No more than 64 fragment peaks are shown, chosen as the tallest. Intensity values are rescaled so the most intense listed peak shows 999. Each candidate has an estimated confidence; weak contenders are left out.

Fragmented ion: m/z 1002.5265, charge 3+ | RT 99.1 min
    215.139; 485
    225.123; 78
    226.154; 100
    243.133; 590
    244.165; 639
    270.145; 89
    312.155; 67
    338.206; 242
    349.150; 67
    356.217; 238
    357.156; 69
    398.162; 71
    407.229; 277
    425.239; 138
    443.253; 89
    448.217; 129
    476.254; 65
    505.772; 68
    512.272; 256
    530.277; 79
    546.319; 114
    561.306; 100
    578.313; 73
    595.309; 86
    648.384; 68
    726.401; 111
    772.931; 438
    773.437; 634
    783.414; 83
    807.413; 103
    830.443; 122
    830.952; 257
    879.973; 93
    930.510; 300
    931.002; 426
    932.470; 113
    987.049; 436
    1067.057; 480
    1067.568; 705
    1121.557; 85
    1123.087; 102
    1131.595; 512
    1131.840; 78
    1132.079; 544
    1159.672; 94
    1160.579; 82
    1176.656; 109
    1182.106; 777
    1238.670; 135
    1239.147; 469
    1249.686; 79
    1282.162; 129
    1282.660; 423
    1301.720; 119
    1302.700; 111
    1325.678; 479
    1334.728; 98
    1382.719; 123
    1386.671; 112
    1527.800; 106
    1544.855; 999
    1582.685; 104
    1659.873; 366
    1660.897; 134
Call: ELLSSLTEC[Carbamidomethyl]LTVDPLSASVWRQLYPK 99%
Modified residues: carbamidomethylation on C9 | Chemical formula: C135H217N33O42S | Calculated monoisotopic mass: 3004.5580 Da | Precursor mass error: -0.1 ppm | Intensity explained: 69% | Stretches of unproven order: E1-L2, P14-L15, S16-A17, S18-R21, Q22-L23, P25-K26
Labelled peaks: a2 = 215.139, b2-H2O = 225.123, y2-H2O = 226.154, b2 = 243.133, y2 = 244.165, int(VDP) = 312.155, b3-H2O = 338.206, b3 = 356.217, y3 = 407.229, b4-H2O = 425.239, b4 = 443.253, b5-H2O = 512.272, b5 = 530.277, y5 = 648.384, b7-H2O = 726.401, y13++ = 772.931, y13++ isotope = 773.437, y14++ = 830.443, y15++ = 879.973, y16++ = 930.510, y17++ = 987.049, y18++ = 1067.057, y18++ isotope = 1067.568, y19-NH3++ = 1123.087, y19++ = 1131.595, y9 = 1176.656, y20++ = 1182.106, y21++ = 1238.670, y22++ = 1282.162, y23++ = 1325.678, y11 = 1334.728, y13 = 1544.855, y14 = 1659.873

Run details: Origin (species): Homo sapiens. Sample conditions: strain: U2OS; treatment: hydroxyurea; time: 24 h; extract: His10-SUMO-2 conjugate purification (denaturing). Protein cleavage by trypsin. Fragmentation mode: HCD.